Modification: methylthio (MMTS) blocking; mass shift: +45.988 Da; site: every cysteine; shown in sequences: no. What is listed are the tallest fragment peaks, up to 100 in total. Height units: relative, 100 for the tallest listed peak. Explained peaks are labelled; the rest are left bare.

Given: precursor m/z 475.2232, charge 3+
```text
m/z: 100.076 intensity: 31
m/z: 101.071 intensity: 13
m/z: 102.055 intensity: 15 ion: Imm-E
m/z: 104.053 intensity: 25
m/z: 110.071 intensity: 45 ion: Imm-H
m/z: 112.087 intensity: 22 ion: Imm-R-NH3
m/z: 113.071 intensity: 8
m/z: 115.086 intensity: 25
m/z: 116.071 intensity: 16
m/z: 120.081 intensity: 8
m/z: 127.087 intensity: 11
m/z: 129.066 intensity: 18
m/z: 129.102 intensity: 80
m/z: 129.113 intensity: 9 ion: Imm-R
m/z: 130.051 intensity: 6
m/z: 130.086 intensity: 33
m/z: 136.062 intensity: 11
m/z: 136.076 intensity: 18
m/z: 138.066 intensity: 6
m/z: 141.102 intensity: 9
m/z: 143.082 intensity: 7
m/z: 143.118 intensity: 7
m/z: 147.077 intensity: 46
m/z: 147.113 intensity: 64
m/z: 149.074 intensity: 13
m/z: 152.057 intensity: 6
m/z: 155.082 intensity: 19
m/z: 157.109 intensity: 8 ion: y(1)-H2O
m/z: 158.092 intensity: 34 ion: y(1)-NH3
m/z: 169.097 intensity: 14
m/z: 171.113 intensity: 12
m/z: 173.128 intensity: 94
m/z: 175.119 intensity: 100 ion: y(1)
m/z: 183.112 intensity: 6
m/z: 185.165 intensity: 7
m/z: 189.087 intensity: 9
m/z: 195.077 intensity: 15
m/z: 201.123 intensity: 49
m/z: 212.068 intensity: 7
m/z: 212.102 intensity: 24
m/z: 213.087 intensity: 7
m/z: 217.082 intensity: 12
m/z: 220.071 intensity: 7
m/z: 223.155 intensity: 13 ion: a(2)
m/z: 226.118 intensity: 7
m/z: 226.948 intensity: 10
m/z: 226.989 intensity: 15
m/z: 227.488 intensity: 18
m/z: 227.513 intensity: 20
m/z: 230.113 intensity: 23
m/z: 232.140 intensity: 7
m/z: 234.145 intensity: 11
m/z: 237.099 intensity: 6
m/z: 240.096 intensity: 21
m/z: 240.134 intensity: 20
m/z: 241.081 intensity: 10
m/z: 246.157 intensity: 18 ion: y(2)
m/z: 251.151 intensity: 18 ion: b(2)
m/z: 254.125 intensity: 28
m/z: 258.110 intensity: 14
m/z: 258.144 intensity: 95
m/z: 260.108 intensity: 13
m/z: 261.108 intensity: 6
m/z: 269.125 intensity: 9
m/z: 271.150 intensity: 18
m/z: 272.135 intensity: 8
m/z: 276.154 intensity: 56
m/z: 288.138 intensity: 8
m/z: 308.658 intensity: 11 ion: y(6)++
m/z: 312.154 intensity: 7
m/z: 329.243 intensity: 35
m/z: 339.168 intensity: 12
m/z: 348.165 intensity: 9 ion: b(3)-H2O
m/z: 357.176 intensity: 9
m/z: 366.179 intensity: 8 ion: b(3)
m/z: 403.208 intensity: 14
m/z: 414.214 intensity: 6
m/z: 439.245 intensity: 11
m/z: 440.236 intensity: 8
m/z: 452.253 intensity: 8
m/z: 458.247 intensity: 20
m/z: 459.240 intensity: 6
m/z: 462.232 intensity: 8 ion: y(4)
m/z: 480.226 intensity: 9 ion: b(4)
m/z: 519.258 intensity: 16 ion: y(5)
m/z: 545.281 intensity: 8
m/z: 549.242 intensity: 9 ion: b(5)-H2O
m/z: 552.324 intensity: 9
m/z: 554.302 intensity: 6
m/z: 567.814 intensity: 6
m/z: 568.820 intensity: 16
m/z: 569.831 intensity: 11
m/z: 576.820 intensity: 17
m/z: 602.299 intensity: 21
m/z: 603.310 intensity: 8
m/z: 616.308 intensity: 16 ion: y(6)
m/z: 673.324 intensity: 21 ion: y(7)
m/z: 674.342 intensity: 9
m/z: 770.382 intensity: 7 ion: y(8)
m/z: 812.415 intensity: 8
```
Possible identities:
1. HLDNSSPGPGSEAR | 0.99
Theoretical neutral mass: 1422.6488 Da; Share of listed intensity explained: 22%; Bond coverage: 10 of 13; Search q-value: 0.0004; Taxon: Homo sapiens; Specificity: one end was not made by the enzyme; Order taken from the database: H1-L2, S11-E12

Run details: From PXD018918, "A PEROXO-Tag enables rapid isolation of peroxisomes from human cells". The biological source of the sample is Homo sapiens. Experimental condition: strain: HEK293T; material: whole-cell lysate; extract: none (whole-cell digest); pool: Control-PEROXO and HA-PEROXO cells combined, high pH fractionated. Proteolysis was carried out with trypsin. MS used: Q Exactive HF-X.